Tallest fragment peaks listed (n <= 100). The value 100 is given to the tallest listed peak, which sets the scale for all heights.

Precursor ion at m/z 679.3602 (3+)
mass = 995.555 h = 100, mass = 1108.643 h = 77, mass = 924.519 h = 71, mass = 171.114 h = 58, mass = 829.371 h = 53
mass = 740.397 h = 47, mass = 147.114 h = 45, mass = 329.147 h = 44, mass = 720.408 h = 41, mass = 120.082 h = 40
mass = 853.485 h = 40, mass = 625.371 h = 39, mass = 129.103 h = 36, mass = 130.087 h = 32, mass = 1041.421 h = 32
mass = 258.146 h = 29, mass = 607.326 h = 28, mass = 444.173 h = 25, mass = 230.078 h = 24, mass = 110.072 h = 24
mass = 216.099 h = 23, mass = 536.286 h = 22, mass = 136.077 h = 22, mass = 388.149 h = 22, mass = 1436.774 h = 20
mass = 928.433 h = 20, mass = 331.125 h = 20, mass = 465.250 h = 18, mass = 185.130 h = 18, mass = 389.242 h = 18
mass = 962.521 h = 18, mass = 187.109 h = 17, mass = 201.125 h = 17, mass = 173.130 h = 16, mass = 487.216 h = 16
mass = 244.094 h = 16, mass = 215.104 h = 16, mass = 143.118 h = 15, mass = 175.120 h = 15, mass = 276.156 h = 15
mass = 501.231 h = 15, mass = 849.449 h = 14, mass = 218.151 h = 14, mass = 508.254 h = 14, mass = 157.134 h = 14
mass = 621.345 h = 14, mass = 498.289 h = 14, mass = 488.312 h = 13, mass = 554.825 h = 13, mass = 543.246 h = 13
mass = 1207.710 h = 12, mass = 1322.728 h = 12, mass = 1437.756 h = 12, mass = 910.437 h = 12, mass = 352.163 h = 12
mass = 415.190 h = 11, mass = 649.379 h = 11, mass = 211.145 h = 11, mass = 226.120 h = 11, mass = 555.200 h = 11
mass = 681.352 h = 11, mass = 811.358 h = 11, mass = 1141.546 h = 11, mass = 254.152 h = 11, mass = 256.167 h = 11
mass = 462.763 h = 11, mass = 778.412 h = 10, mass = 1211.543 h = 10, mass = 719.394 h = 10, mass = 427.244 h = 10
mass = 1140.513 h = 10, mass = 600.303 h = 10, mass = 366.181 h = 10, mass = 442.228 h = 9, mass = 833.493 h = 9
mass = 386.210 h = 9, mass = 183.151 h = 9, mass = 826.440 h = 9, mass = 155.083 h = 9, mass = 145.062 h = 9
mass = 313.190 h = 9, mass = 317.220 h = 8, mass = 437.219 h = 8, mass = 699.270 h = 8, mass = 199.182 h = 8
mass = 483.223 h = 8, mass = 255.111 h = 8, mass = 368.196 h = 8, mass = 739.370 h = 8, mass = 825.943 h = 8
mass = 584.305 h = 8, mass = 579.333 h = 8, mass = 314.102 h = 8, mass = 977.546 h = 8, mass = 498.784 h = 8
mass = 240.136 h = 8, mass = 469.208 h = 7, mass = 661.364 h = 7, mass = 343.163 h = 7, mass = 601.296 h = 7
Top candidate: IGSQDVNDVLAAIDHVIEK (leaning, 70%) or IGSQDVNDVLAALDHVIEK (doubtful, 30%)
These differ only by I and L, which have the same mass.
Neutral mass: 2035.059 Da
Labelled peaks (first sequence): Imm-H 110.072, y1-H2O 129.103, y1-NH3 130.087, a2 143.118, int GS 145.062, y1 147.114, int LA-CO 157.134, b2 171.114, int LA 185.130, int DV-CO 187.109, int DV 215.104, int SQ 216.099, int ND 230.078, b3-H2O 240.136, int QD 244.094, int LAA 256.167, b3 258.146, y2 276.156, y5++ 313.190, int DVN 329.147, int SQD 331.125, int QDV 343.163, int DHV 352.163, int IDH 366.181, b4-H2O 368.196, b4 386.210, int GSQD 388.149, y3 389.242, y7++ 427.244, int AIDH 437.219, int NDVL 442.228, int DVND 444.173, y8++ 462.763, int IDHV 465.250, b5-H2O 483.223, y4 488.312, b5 501.231, y10++ 554.825, b6 600.303, y5 625.371, y6 740.397, b8-H2O 811.358, y15++ 825.943, y15++ isotope 826.440, b8 829.371, y7 853.485, b9-H2O 910.437, y8 924.519, b9 928.433, y9-H2O 977.546, y9 995.555, y10 1108.643, y11 1207.710, y12 1322.728, y13 1436.774

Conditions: Cleaved with trypsin. The fragments were produced by HCD.